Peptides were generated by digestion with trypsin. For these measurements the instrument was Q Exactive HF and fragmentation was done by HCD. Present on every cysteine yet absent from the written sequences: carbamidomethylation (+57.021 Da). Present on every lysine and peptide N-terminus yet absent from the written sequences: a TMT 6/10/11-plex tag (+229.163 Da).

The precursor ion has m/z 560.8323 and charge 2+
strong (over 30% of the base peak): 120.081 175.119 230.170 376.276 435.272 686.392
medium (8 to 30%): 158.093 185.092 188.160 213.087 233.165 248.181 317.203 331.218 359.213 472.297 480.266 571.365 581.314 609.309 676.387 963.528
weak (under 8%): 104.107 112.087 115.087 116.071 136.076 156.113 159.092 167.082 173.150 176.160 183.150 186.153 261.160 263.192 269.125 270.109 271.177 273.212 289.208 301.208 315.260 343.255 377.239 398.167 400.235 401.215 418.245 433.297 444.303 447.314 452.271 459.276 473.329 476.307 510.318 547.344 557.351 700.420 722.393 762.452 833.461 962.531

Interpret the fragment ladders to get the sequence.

With a charge of 2+, the precursor at m/z 560.8323 amounts to 1119.650 Da as a neutral molecule.

y ions read from the C-terminal end; the starting point is water plus a proton (19.018):
y1 175.119: +156.101 = R
y3 435.272: +260.153 = maybe F + L/I; order not shown
y 762.452: +327.180 = an unassigned stretch
From the last y ion up to MH+: 358.21 = E with the terminal +229.16

b series | from N-terminus | start H+ (1.007):
b1 359.213: +358.206 = E with the terminal +229.16
b2 472.297: +113.084 = L/I
b3 571.365: +99.068 = V
b4 686.392: +115.027 = D
b5 833.461: +147.069 = F
Taking water and the last b ion from MH+ leaves 269.19 = maybe L/I + R; order not shown

Between the cleavages of b 833.461 and y 175.119, by the precursor mass: 113.08 = L/I

Peptide matched to the spectrum: ELVDFLR, computed mass 1119.649 Da. Caveat: nothing in these steps tells L from I.

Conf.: 98%
Ion assignments: cleaved tag at 230.170, y1 at 175.119, imm(F) at 120.081, b4 at 686.392, y3 at 435.272, b1 at 359.213, y1-NH3 at 158.093, b2 at 472.297, a1 at 331.218, b3 at 571.365, y2-NH3 at 271.177, imm(R-NH3) at 112.087, y6 at 762.452, b5 at 833.461, a2 at 444.303, y3-NH3 at 418.245